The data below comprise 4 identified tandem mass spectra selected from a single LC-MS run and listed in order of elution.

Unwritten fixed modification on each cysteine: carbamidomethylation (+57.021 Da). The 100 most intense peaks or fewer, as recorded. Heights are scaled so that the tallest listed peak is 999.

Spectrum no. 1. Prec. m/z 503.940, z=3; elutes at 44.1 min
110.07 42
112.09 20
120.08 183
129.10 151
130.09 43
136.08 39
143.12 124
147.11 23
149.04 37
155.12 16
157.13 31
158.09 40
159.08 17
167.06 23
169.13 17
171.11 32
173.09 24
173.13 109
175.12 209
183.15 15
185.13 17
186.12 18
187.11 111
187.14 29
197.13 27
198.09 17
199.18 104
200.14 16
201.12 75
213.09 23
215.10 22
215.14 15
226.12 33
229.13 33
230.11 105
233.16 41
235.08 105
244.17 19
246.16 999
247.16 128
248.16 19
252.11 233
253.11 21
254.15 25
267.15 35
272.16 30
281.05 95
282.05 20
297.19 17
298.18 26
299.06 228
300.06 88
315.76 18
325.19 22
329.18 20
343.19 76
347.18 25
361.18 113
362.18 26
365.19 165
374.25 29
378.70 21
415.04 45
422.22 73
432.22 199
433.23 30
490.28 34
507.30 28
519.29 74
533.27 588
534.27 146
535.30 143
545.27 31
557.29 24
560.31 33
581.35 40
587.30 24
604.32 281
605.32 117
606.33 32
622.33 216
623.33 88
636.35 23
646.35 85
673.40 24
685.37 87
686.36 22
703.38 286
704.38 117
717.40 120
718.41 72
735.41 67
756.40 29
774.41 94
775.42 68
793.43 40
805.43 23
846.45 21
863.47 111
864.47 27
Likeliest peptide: NHIGISIAGLTADAR with an M+1 precursor
Confidence: 90%
Chemical formula: C64H109N21O21
Neutral mass: 1508.798 Da (M+1 peak)
Order taken from the database: N1-H2
Assigned peaks:
* 110.07 = imm. H
* 112.09 = imm. R-17
* 143.12 = internal IG-28
* 157.13 = internal IA-28
* 158.09 = y(1)-17
* 171.11 = internal IG
* 173.09 = internal TA
* 173.13 = internal IS-28
* 175.12 = y(1)
* 185.13 = internal IA
* 187.14 = internal LT-28
* 197.13 = internal LT-18
* 201.12 = internal IS
* 215.14 = internal LT
* 229.13 = y(2)-17
* 235.08 = b(2)-17
* 246.16 = y(2)
* 247.16 = y(2)+i
* 248.16 = y(2)+2i
* 252.11 = b(2)
* 253.11 = b(2)+i
* 254.15 = internal SIA-18
* 272.16 = internal SIA
* 329.18 = internal SIAG
* 343.19 = y(7)-18^2
* 347.18 = b(3)-18
* 361.18 = y(3)
* 365.19 = b(3)
* 378.70 = y(8)-18^2
* 422.22 = b(4)
* 432.22 = y(4)
* 507.30 = a(5)
* 533.27 = y(5)
* 534.27 = y(5)+i
* 535.30 = b(5)
* 604.32 = b(6)-18
* 605.32 = b(6)-18+i
* 622.33 = b(6)
* 623.33 = b(6)+i
* 646.35 = y(6)
* 685.37 = y(7)-18
* 703.38 = y(7)
* 704.38 = y(7)+i
* 717.40 = b(7)-18
* 718.41 = b(7)-18+i
* 735.41 = b(7)
* 756.40 = y(8)-18
* 774.41 = y(8)
* 775.42 = y(8)+i
* 846.45 = b(9)-17
* 863.47 = b(9)

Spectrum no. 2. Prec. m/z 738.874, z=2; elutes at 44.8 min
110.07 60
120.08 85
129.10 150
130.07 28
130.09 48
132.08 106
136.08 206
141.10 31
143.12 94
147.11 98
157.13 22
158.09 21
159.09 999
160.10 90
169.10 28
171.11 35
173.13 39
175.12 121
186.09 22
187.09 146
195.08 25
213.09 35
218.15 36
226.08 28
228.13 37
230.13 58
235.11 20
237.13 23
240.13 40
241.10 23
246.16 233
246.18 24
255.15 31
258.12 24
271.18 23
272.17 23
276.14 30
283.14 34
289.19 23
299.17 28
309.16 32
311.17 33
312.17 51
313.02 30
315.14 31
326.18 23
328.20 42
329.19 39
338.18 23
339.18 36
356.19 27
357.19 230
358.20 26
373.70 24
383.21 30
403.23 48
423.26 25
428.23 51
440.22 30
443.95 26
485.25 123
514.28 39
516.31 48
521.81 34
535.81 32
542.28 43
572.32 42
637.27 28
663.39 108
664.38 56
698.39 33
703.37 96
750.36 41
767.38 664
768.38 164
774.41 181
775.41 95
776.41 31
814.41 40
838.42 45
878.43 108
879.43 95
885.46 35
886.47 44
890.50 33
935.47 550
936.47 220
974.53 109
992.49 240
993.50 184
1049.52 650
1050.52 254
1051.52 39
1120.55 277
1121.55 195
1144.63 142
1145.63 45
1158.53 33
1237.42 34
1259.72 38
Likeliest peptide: GLWAGGPAPGQFYR
Confidence: 99%
Chemical formula: C70H97N19O17
Neutral mass: 1475.733 Da
Order taken from the database: G1-L2, P9-Q11
Assigned peaks:
* 120.08 = imm. F
* 136.08 = imm. Y
* 141.10 = internal PA-28
* 143.12 = a(2)
* 158.09 = y(1)-17
* 159.09 = imm. W
* 160.10 = imm. W+i
* 169.10 = internal PA
* 171.11 = b(2)
* 175.12 = y(1)
* 186.09 = internal GQ
* 230.13 = internal WA-28
* 258.12 = internal WA
* 276.14 = internal QF
* 283.14 = internal PGQ
* 329.19 = a(3)
* 338.18 = y(2)
* 339.18 = b(3)-18
* 357.19 = b(3)
* 358.20 = b(3)+i
* 428.23 = b(4)
* 485.25 = b(5)
* 514.28 = a(6)
* 542.28 = b(6)
* 750.36 = y(6)-17
* 767.38 = y(6)
* 768.38 = y(6)+i
* 838.42 = y(7)
* 935.47 = y(8)
* 936.47 = y(8)+i
* 992.49 = b(11)
* 993.50 = b(11)+i
* 1049.52 = y(10)
* 1050.52 = y(10)+i
* 1051.52 = y(10)+2i
* 1120.55 = y(11)
* 1121.55 = y(11)+i

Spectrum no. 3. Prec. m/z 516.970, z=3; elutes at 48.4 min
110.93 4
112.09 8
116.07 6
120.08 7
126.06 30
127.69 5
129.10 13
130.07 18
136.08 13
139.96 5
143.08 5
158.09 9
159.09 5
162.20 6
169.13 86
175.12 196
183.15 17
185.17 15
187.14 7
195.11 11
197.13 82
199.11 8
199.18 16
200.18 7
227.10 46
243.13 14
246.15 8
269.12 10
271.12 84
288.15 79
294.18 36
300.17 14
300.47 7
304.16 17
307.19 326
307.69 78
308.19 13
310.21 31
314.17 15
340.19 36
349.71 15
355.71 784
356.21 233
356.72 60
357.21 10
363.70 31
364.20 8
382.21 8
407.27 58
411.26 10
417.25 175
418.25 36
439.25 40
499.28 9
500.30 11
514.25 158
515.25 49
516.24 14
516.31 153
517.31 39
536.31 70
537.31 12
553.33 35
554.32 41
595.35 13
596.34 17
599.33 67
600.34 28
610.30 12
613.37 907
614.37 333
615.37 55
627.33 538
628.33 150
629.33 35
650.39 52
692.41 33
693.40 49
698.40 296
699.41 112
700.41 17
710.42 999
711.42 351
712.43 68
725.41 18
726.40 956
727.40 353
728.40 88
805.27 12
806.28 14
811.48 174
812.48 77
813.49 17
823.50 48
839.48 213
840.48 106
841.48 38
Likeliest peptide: MRPELVIPPVLER
Confidence: 99%
Chemical formula: C70H121N19O18S
Neutral mass: 1547.888 Da
Order taken from the database: M1-R2, P3-E4, P9-V10
Assigned peaks:
* 112.09 = imm. R-17
* 158.09 = y(1)-17
* 169.13 = internal PV-28
* 175.12 = y(1)
* 195.11 = internal PP
* 197.13 = internal PV
* 199.11 = internal PE-28
* 227.10 = internal PE
* 243.13 = internal EL
* 271.12 = b(2)-17
* 288.15 = b(2)
* 294.18 = internal PPV
* 304.16 = y(2)
* 307.19 = y(5)^2
* 307.69 = y(5)^2+i
* 308.19 = y(5)^2+2i
* 310.21 = internal VIP
* 314.17 = b(5)^2
* 340.19 = internal PEL
* 355.71 = y(6)^2
* 356.21 = y(6)^2+i
* 356.72 = y(6)^2+2i
* 363.70 = b(6)^2
* 407.27 = internal VIPP
* 417.25 = y(3)
* 418.25 = y(3)+i
* 439.25 = internal PELV
* 514.25 = b(4)
* 515.25 = b(4)+i
* 536.31 = internal PPVLE
* 537.31 = internal PPVLE+i
* 595.35 = y(5)-18
* 596.34 = y(5)-17
* 599.33 = a(5)
* 600.34 = a(5)+i
* 610.30 = b(5)-17
* 613.37 = y(5)
* 614.37 = y(5)+i
* 615.37 = y(5)+2i
* 627.33 = b(5)
* 628.33 = b(5)+i
* 629.33 = b(5)+2i
* 692.41 = y(6)-18
* 693.40 = y(6)-17
* 698.40 = a(6)
* 699.41 = a(6)+i
* 700.41 = a(6)+2i
* 710.42 = y(6)
* 711.42 = y(6)+i
* 712.43 = y(6)+2i
* 726.40 = b(6)
* 727.40 = b(6)+i
* 728.40 = b(6)+2i
* 811.48 = a(7)
* 812.48 = a(7)+i
* 813.49 = a(7)+2i
* 823.50 = y(7)
* 839.48 = b(7)
* 840.48 = b(7)+i
* 841.48 = b(7)+2i

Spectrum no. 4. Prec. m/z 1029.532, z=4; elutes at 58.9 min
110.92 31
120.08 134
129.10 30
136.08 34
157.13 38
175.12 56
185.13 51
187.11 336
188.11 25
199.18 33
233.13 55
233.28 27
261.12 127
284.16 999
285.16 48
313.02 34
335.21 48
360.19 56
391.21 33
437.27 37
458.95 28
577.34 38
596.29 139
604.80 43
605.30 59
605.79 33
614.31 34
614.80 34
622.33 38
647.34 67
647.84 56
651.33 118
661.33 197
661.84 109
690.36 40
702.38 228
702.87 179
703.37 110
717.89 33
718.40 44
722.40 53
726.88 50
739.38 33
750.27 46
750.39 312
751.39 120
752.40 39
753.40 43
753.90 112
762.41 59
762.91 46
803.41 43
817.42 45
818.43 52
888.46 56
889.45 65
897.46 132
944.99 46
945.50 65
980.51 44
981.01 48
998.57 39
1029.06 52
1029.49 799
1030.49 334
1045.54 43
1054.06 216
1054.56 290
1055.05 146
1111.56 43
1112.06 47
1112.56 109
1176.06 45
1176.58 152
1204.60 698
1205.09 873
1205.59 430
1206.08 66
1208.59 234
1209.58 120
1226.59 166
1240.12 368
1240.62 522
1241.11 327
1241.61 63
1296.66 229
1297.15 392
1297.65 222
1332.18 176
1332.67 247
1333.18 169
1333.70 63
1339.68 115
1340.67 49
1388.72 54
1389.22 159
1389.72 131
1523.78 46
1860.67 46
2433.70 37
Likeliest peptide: RFSPYVFNGGTILAIAGEDFAIVASDTRLSEGFSIHTR
Confidence: 99%
Chemical formula: C186H284N50O56
Neutral mass: 4114.099 Da
Order taken from the database: R1-S3, P4-Y5, N8-T11, G17-E18, V23-A24, S25-D26, T27-E31, G32-T37
Assigned peaks:
* 120.08 = imm. F
* 136.08 = imm. Y
* 157.13 = internal LA-28
* 175.12 = y(1)
* 185.13 = internal LA
* 233.13 = internal PY-28
* 261.12 = internal PY
* 360.19 = internal PYV
* 391.21 = b(3)
* 604.80 = b(11)-18^2
* 605.30 = b(11)-18^2+i
* 651.33 = b(5)
* 661.33 = b(12)-18^2
* 702.38 = y(12)^2
* 702.87 = y(12)^2+i
* 703.37 = y(12)^2+2i
* 717.89 = b(13)-18^2
* 718.40 = b(13)-18^2+i
* 722.40 = a(6)
* 726.88 = b(13)^2
* 750.39 = b(6)
* 751.39 = b(6)+i
* 752.40 = b(6)+2i
* 753.40 = b(14)-18^2
* 753.90 = b(14)-17^2
* 762.41 = b(14)^2
* 762.91 = b(14)^2+i
* 803.41 = y(14)^2
* 817.42 = y(7)
* 888.46 = y(16)^2
* 897.46 = b(7)
* 944.99 = y(17)^2
* 945.50 = y(17)^2+i
* 980.51 = y(18)^2
* 981.01 = y(18)^2+i
* 1045.54 = y(19)-17^2
* 1054.06 = y(19)^2
* 1054.56 = y(19)^2+i
* 1055.05 = y(19)^2+2i
* 1111.56 = y(20)^2
* 1112.06 = y(20)^2+i
* 1112.56 = y(20)^2+2i
* 1204.60 = y(22)^2
* 1208.59 = b(11)-18
* 1226.59 = b(11)
* 1240.12 = y(23)^2
* 1240.62 = y(23)^2+i
* 1241.11 = y(23)^2+2i
* 1241.61 = y(23)^2+3i
* 1296.66 = y(24)^2
* 1297.15 = y(24)^2+i
* 1297.65 = y(24)^2+2i
* 1332.18 = y(25)^2
* 1339.68 = b(12)
* 1388.72 = y(26)^2
* 1389.22 = y(26)^2+i
* 1389.72 = y(26)^2+2i
* 1523.78 = b(14)

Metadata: Taxon: Homo sapiens. Fragmentation method: HCD.